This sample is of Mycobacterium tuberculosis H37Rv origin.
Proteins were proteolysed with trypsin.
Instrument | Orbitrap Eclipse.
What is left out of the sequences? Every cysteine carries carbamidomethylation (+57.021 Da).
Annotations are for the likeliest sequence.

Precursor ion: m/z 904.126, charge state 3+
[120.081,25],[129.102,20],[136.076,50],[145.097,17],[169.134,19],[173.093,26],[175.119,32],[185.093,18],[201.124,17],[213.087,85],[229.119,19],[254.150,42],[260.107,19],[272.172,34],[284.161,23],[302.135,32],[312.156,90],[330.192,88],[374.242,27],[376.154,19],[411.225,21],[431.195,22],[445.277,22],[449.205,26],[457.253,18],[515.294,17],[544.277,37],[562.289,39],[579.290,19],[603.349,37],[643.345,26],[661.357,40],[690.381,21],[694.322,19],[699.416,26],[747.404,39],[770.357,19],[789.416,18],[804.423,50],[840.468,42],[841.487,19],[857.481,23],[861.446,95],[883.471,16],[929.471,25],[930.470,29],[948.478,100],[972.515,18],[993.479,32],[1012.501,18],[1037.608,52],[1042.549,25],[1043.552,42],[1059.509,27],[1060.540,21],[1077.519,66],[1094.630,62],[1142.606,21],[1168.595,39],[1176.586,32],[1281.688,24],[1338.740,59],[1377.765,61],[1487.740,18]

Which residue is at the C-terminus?
Lysine, symbol K.

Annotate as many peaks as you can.
374.242 (y3) | 445.277 (y4) | 603.349 (y6) | 690.381 (y7) | 747.404 (y8) | 804.423 (y9) | 861.446 (y10) | 948.478 (y11) | 1077.519 (y12) | 1176.586 (y13) | 1487.740 (y16) | 173.093 (b2) | 302.135 (b3) | 449.205 (b4) | 562.289 (b5) | 661.357 (b6) | 789.416 (b7) | 129.102 (y1-H2O) | 1059.509 (y12-H2O) | 431.195 (b4-H2O) | 544.277 (b5-H2O) | 643.345 (b6-H2O) | 929.471 (b9-H2O) | 1043.552 (b10-NH3) | 145.097 (a2) | 185.093 (internal PD-CO) | 201.124 (internal VE-CO) | 213.087 (internal PD) | 229.119 (internal VE) | 312.156 (internal PDV) | 376.154 (internal YPD) | 411.225 (internal PDVV) | 120.081 (immonium F) | 136.076 (immonium Y) | 930.470 (b9-H2O isotope)

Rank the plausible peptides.
TAEFLVQGTLYPDVVESGGGSGTANIK
Estimated probability: 99%

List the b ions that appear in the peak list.
b2, b3, b4, b5, b6 and b7.

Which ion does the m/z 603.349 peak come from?
Peak m/z 603.349 -> y6: the last 6 residues (GTANIK), charge 1+.

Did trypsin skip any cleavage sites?
Count: 0.

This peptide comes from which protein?
GMP synthase [glutamine-hydrolyzing] (guaA, P9WMS7), residues 329 to 355.